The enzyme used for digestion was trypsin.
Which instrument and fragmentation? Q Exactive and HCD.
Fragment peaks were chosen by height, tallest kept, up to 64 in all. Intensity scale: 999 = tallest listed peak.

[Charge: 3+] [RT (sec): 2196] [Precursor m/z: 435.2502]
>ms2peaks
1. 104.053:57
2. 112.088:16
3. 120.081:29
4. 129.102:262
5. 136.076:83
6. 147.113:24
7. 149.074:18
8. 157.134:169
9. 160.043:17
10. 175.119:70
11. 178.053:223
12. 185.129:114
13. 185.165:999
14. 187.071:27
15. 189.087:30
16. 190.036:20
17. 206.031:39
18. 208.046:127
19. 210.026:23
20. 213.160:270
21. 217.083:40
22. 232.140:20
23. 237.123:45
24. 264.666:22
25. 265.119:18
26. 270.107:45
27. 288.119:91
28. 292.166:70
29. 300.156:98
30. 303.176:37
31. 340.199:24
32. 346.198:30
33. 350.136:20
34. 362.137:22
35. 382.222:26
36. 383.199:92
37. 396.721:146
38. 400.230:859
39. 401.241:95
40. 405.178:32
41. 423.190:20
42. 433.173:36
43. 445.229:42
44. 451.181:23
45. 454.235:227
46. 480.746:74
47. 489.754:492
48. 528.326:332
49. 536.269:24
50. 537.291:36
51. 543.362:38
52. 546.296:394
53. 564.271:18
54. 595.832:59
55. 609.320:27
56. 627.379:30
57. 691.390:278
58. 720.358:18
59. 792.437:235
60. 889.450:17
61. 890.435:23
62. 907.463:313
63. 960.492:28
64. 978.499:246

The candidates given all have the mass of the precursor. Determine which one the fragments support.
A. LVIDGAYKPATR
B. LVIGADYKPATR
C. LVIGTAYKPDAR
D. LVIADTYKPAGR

Answer: D
Count the b and y ions that match: 6 for A, 6 for B, 6 for C and 17 for D.

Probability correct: 99%
Marked peaks:
m/z 112.088: imm R-NH3
m/z 136.076: imm Y
m/z 157.134: internal IA-CO
m/z 175.119: y1
m/z 185.129: internal IA
m/z 185.165: a2
m/z 187.071: internal AD
m/z 189.087: internal DT-CO
m/z 213.160: b2
m/z 217.083: internal DT
m/z 232.140: y2
m/z 237.123: internal TY-CO
m/z 264.666: y5++
m/z 265.119: internal TY
m/z 270.107: internal ADT-H2O
m/z 288.119: internal ADT
m/z 292.166: internal YK
m/z 300.156: internal IAD
m/z 303.176: y3
m/z 346.198: y6++
m/z 382.222: y4-H2O
m/z 396.721: y7++
m/z 400.230: y4
m/z 445.229: y8-H2O++
m/z 451.181: internal ADTY
m/z 454.235: y8++
m/z 480.746: y9-H2O++
m/z 489.754: y9++
m/z 528.326: y5
m/z 537.291: y10-H2O++
m/z 546.296: y10++
m/z 595.832: y11++
m/z 691.390: y6
m/z 792.437: y7
m/z 889.450: y8-H2O
m/z 890.435: y8-NH3
m/z 907.463: y8
m/z 960.492: y9-H2O
m/z 978.499: y9